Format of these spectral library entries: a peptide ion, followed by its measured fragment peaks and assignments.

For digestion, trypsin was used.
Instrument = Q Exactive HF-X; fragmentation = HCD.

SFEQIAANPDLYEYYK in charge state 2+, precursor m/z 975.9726
101.073=9.62 (immonium Q), 120.083=16.20 (immonium F), 129.068=10.47, 129.104=8.44 (y1-18), 130.088=6.85 (y1-17),
136.077=9.01 (immonium Y), 147.078=9.50, 147.115=16.58 (y1), 197.131=5.73, 207.116=73.58 (a2),
214.158=14.28 (int. QI-28), 235.111=68.95 (b2), 240.101=38.82 (int. EQ-18), 242.153=10.60 (int. QI), 258.112=68.95 (int. EQ),
272.175=6.09, 277.122=13.51 (int. FE), 296.164=7.36, 310.180=21.57 (y2), 313.192=5.91 (int. QIA),
325.191=8.20, 326.175=12.34 (int. PDL), 346.145=7.78 (b3-18), 353.185=14.31 (int. EQI-18), 364.155=52.83 (b3),
365.151=5.84, 371.196=9.14 (int. EQI), 381.182=27.10, 405.182=18.36 (int. FEQ), 424.225=8.13,
433.176=6.15, 440.219=5.82 (int. NPDL), 473.246=29.03 (y3), 474.206=9.44 (b4-18), 492.215=69.19 (b4),
560.282=10.10, 563.254=8.74, 570.262=6.45, 577.305=14.26 (a5), 587.292=10.57 (b5-18),
588.277=10.93 (b5-17), 602.290=28.49 (y4), 605.301=27.47 (b5), 618.283=12.47 (int. PDLYE), 658.325=9.08 (b6-18),
676.339=13.43 (b6), 729.365=5.83 (b7-18), 732.332=7.15, 747.378=10.05 (b7), 765.355=26.42 (y5),
781.351=14.10 (int. PDLYEY), 839.945=5.77, 844.396=7.21 (b8-17), 863.394=5.66, 874.402=5.57,
878.443=20.01 (y6), 944.418=5.58, 993.469=6.98 (y7), 1090.523=100.00 (y8), 1187.547=6.03 (y9-17),
1204.567=45.04 (y9), 1275.605=50.10 (y10), 1346.644=86.13 (y11), 1459.732=22.91 (y12)
Conf.: confident

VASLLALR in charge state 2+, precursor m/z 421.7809
103.056=2.63, 106.050=5.26, 120.082=89.75, 129.104=7.47, 143.120=54.79 (a2),
147.114=3.74, 155.120=2.84, 159.078=2.70 (int. AS), 171.115=39.60 (b2), 173.131=12.24 (int. SL-28),
175.121=11.70 (y1), 183.115=1.98 (int. SL-18), 185.131=1.87 (int. LA), 186.126=2.01, 191.120=25.63,
199.183=2.14 (int. LL-28), 201.125=6.32 (int. SL), 204.137=10.78, 216.946=2.06, 219.115=11.55,
219.137=2.40, 227.178=2.00 (int. LL), 240.137=7.84 (b3-18), 254.153=3.06 (int. ASL-18), 258.148=8.37 (b3),
271.180=3.41 (y2-17), 272.165=2.70 (int. ASL), 288.207=4.21 (y2), 300.951=3.02, 304.155=2.73,
306.156=1.88, 314.211=1.99 (int. SLL), 317.223=2.37, 318.225=2.75, 325.228=3.42,
327.723=2.63 (y6-18^2), 342.220=3.67 (y3-17), 353.222=2.74 (b4-18), 359.244=21.18 (y3), 363.240=3.62 (y7-18^2),
372.728=2.73, 374.244=5.72, 375.246=11.22, 376.249=11.41, 385.250=4.37 (int. ASLL),
391.250=2.15, 472.331=40.31 (y4), 487.330=2.40, 488.334=5.80, 489.336=8.22,
516.321=1.96, 585.415=13.09 (y5), 620.373=2.82, 621.375=9.99, 622.375=19.08,
629.406=3.02, 654.438=1.99 (y6-18), 672.448=100.00 (y6), 682.433=3.31, 692.410=3.64,
693.415=10.41, 694.416=15.62, 725.475=6.16 (y7-18), 743.486=42.14 (y7)
Conf.: confident